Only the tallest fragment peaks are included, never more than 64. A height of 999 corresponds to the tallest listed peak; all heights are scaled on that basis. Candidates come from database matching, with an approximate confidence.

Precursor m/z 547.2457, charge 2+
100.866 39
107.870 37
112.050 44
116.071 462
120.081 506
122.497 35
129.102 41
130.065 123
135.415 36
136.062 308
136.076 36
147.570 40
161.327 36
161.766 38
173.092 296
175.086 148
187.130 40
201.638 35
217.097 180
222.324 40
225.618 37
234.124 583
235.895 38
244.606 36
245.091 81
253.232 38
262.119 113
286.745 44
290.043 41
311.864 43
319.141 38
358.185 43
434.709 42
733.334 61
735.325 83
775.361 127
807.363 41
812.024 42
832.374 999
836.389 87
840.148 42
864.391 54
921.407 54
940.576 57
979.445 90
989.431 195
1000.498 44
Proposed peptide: NFGGSRNMGGP
Conf.: 99%
Formula: C44H68N16O15S
Theoretical neutral mass: 1092.4771 Da
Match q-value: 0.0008
From protein: Heterogeneous nuclear ribonucleoproteins A2/B1 (HNRNPA2B1, P22626)
Location: 320-330
Observed mass: 1092.477 Da
Fragment matches:
832.374	y(9)
234.124	a(2)
120.081	imm F
116.071	y(1)
173.092	y(2)
775.361	y(8)
262.119	b(2)
979.445	y(10)
836.389	a(8)
245.091	b(2)-NH3
733.334	b(7)
864.391	b(8)
921.407	b(9)
358.185	internal-SRN
319.141	b(3)

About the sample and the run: The sample was taken from Homo sapiens. Conditions of this sample: material: peripheral blood mononuclear cells; clinical group: acute myeloid leukemia; extract: HLA-bound peptides (immunoprecipitation). These are peptides measured without any protease digest. Tandem mass spectra were obtained by HCD.